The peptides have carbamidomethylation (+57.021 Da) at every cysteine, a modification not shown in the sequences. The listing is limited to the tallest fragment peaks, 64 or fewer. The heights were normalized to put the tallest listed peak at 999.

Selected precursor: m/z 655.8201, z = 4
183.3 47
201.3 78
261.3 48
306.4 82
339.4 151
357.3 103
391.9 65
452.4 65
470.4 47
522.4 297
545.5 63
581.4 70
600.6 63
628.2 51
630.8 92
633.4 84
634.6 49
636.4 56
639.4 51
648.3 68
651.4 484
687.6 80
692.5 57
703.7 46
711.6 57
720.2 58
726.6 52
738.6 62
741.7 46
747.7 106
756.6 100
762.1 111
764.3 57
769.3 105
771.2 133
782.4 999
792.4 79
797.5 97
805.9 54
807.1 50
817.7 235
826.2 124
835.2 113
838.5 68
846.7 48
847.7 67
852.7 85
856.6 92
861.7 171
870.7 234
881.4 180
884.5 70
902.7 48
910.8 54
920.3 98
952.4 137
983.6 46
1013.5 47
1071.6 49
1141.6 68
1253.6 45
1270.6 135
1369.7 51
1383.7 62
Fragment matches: [(201.3, "a2"), (306.4, "y2"), (339.4, "b3-H2O"), (357.3, "b3"), (391.9, "y6++"), (452.4, "b4-H2O"), (470.4, "b4"), (522.4, "y4"), (581.4, "b5-H2O"), (633.4, "y5-H2O"), (651.4, "y5"), (726.6, "b12-H2O++"), (762.1, "b13-H2O++"), (764.3, "y6-H2O"), (771.2, "b13++"), (782.4, "y6"), (826.2, "b14-H2O++"), (835.2, "b14++"), (838.5, "b7-H2O"), (856.6, "b7"), (861.7, "b15-H2O++"), (870.7, "b15++"), (881.4, "y7"), (920.3, "b16++"), (952.4, "y8")]
Peptide call: EVQIEQEKKVEEAQAVMESEMR
Confidence in the match: 0.90
Runners-up: none
Chemical formula: C108H182N30O41S2; Calculated monoisotopic mass: 2619.2520 Da; Precursor error: -0.3 ppm; Protein: MICOS complex subunit MIC60 (IMMT, A0A6J0TVT4); Location: 455-476; Organism: Pogona vitticeps; Precursor neutral mass: 2619.251 Da; Residues whose order the peaks leave open: E1-Q3, E5-E7, K8-A13, S19-E20, M21-R22

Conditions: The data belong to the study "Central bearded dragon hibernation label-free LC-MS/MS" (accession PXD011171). Species sampled: Pogona vitticeps. The digestion used trypsin. Run on Orbitrap Fusion Lumos. Fragment m/z values are accurate only to about 0.5.